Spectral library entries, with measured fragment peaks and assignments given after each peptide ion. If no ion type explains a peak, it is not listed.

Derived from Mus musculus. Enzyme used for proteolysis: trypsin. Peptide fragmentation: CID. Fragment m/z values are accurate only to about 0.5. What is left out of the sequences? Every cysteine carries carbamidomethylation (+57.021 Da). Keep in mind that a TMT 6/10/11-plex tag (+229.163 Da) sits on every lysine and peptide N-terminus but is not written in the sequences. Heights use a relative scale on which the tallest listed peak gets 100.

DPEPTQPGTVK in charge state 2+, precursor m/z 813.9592
345.28 46 b1+
376.33 22 y1+
442.34 2 b2+
475.32 9 y2+
528.89 10 y8++
543.25 8 a3+
553.20 2 b3-H2O+
571.27 52 b3+
572.11 3 b3+ isotope
576.29 5 y3+
641.89 16 y10++
730.40 100 y5+
731.58 6 y5+ isotope
751.27 4 b5-H2O+
805.05 42 p-H2O++
841.39 3 y6-NH3+
858.43 5 y6+
869.39 6 a6+
879.37 6 b6-H2O+
880.22 2 b6-H2O+ isotope
897.50 60 b6+
959.47 2 y7+
1038.61 3 y8-H2O+
1056.51 62 y8+
1057.61 8 y8+ isotope
1134.52 2 b9-H2O+
1152.48 5 b9+
1153.42 2 b9+ isotope
1233.69 3 b10-H2O+
1251.51 10 b10+
1252.49 4 b10+ isotope
1282.88 87 y10+
How sure: confident, 99%

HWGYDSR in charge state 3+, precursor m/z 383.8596
136.09 4 imm. Y
159.06 11 imm. W
262.09 58 y2+
277.11 8 b2++
305.76 21 b3++
367.27 54 b1+
377.11 16 y3+
392.25 10 y6++
444.59 100 b5++
540.06 14 y4+
541.21 2 y4+ isotope
553.21 2 b2+
597.15 17 y5+
598.18 2 y5+ isotope
How sure: probable, 95%